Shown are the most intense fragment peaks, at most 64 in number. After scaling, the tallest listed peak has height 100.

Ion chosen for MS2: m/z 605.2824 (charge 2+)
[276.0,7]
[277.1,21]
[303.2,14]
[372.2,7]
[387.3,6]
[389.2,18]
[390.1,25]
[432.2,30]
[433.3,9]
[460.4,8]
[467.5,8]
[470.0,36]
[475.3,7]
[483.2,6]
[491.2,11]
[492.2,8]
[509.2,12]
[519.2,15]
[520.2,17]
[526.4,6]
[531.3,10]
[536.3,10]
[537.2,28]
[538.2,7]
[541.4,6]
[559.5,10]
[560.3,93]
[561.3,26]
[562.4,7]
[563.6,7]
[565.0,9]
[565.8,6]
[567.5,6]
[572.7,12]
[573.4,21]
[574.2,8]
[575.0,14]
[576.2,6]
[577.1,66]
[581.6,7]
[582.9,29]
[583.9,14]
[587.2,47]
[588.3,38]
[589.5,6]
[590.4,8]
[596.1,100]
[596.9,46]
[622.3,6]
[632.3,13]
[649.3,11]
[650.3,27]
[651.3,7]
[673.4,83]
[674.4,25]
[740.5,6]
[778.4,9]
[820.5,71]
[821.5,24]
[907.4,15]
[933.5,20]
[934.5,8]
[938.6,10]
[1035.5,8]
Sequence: unassigned

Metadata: Sample details: run type: standard; material: synthetic tryptic peptide pool. Instrument: Orbitrap Fusion ETD; fragmentation: CID. Fragments were measured at unit resolution, so match them within 0.5 m/z. Source: synthetic peptides.